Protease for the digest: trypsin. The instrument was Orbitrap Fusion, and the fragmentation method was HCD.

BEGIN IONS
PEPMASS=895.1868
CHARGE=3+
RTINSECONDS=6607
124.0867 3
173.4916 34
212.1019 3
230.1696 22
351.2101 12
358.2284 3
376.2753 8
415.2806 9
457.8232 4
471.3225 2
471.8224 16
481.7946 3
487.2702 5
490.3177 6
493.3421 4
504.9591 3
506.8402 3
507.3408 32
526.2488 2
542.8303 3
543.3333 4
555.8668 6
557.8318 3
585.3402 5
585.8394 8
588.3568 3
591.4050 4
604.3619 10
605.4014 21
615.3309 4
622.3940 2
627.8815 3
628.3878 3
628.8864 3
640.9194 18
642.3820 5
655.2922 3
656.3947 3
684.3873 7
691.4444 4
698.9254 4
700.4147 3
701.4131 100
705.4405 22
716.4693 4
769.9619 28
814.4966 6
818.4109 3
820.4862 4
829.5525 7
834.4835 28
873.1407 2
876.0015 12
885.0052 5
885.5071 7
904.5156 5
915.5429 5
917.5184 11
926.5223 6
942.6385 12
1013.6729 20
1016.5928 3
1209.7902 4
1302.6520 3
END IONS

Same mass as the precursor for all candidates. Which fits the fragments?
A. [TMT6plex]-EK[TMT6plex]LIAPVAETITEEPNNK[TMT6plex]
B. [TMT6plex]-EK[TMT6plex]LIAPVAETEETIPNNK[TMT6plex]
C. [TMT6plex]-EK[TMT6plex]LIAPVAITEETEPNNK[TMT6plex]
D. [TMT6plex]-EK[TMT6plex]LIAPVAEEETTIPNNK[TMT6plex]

Option D. b and y ions that find a matching peak: 17 for A, 21 for B, 16 for C and 23 for D.

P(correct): 0.98
Interpreted peaks:
y1 376.2753
y2 490.3177
y3 604.3619
y4 701.4131
y4++ 351.2101
y5 814.4966
y6 915.5429
y7 1016.5928
b2 716.4693
b3 829.5525
b3++ 415.2806
b4 942.6385
b4++ 471.8224
b5 1013.6729
b5++ 507.3408
b6++ 555.8668
b7 1209.7902
b7++ 605.4014
b8++ 640.9194
b9++ 705.4405
b10++ 769.9619
b11++ 834.4835
b12++ 885.0052
y4-NH3 684.3873
b12-H2O++ 876.0015
b13-H2O++ 926.5223
internal-PN 212.1019
internal-PVAEE 526.2488
internal-PVAEEE 655.2922
whole tag 230.1696
b12++ 13C 885.5071